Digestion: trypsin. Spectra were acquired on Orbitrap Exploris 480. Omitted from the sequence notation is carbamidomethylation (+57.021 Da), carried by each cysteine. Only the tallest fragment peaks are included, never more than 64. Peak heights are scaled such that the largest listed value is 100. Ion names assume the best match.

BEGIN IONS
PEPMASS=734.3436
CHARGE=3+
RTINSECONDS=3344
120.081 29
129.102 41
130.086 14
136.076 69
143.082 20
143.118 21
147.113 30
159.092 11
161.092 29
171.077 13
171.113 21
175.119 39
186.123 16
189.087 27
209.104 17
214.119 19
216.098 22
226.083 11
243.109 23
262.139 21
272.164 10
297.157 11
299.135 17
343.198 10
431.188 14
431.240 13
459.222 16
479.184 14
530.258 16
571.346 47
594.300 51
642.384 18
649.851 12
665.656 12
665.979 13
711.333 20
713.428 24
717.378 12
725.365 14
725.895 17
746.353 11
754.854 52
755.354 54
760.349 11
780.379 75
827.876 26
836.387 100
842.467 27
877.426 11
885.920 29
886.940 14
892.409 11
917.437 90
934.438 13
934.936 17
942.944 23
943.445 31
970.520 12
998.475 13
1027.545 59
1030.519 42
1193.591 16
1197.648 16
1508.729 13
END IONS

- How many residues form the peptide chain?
  It has 17 residues.

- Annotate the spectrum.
    175.119 y1 +R
  431.240 y3 +QQ
  594.300 y4 +Y
  780.379 y5 +W
  917.437 y6 +H
  459.222 y6(2+)
  1030.519 y7 +L
  1193.591 y8 +Y
  754.854 y11(2+) +SNN
  836.387 y12(2+) +Y
  885.920 y13(2+) +V
  942.944 y14(2+) +N
  189.087 b2 +TS
  431.188 b4 +QN
  530.258 b5 +V
  711.333 b12(2+)
  827.876 y12-NH3(2+)
  171.077 b2-H2O
  299.135 b3-H2O
  161.092 a2
  186.123 int. NV-CO
  214.119 int. NV
  216.098 int. SQ
  243.109 int. QN
  136.076 Y immonium
  159.092 W immonium
  755.354 y11(2+)+i
  943.445 y14(2+)+i

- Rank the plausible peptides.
  TSQNVYSNNYLHWYQQR - 99%
Likely co-fragmented peptide: VATGLGQEAAPLVDK, 2+, precursor 734.90. Ions: y1 147.113, b2 171.113, y2 262.139, y5 571.346, y6 642.384, y8 842.467, y9 970.520, y10 1027.545, y12 1197.648